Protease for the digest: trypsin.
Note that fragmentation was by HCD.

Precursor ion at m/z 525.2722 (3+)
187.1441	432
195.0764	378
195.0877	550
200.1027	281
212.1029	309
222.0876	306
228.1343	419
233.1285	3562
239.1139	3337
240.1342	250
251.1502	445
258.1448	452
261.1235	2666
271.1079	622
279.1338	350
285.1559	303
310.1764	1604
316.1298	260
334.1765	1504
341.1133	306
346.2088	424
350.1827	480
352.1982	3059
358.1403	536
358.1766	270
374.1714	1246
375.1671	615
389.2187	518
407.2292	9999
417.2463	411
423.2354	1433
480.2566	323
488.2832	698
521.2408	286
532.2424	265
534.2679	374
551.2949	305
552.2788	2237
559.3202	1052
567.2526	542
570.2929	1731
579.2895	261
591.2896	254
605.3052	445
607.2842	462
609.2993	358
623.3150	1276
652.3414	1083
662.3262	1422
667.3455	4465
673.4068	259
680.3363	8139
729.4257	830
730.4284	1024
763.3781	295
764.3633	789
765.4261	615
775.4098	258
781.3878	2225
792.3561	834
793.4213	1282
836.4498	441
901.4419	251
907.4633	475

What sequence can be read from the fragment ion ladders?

The neutral mass of the precursor (m/z 525.2722, 3+) is 1572.795 Da.

y ladder, starting at 19.018 for water plus a proton, read from the C-terminus:
y2 310.1764: +291.1586 = a gap, perhaps K + Y
y3 407.2292: +97.0528 = P
y4 570.2929: +163.0637 = Y
y5 667.3455: +97.0526 = P
y6 781.3878: +114.0423 = N
Beyond the last y ion, up to the whole peptide (MH+): 792.41 = a stretch of undetermined residues

b ladder, starting at 1.007 for a proton, read from the N-terminus:
b2 239.1139: +238.1066 = a gap, perhaps H + T
b3 352.1982: +113.0843 = L/I
b4 423.2354: +71.0372 = A
b5 552.2788: +129.0434 = E
b6 623.3150: +71.0362 = A
b7 680.3363: +57.0213 = G
b8 793.4213: +113.0850 = L/I
b9 907.4633: +114.0420 = N

Partial sequence: [238.1066 Da]LAEAGLNPYP[291.1586 Da]. I and L are not distinguished.

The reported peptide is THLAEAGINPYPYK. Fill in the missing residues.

238.1066 Da is TH, whose residues add up to 238.107.
291.1586 Da is YK, whose residues add up to 291.158.
Calculated mass 1572.794 Da; observed 1572.795 Da.

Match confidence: firm, 99%
Assigned peaks: y2 = 310.1764, y3 = 407.2292, y4 = 570.2929, y5 = 667.3455, y5++ = 334.1765, y6 = 781.3878, b2 = 239.1139, b3 = 352.1982, b4 = 423.2354, b5 = 552.2788, b6 = 623.3150, b7 = 680.3363, b8 = 793.4213, b9 = 907.4633, y3-H2O = 389.2187, y6-NH3 = 764.3633, b5-H2O = 534.2679, b6-H2O = 605.3052, b7-H2O = 662.3262, b8-H2O = 775.4098, a7 = 652.3414, a8 = 765.4261, internal NP = 212.1029, internal IN = 228.1343, internal PY-CO = 233.1285, internal HL = 251.1502, internal PY = 261.1235, internal GIN = 285.1559, internal PYP = 358.1766, internal NPY = 375.1671, internal PYPY = 521.2408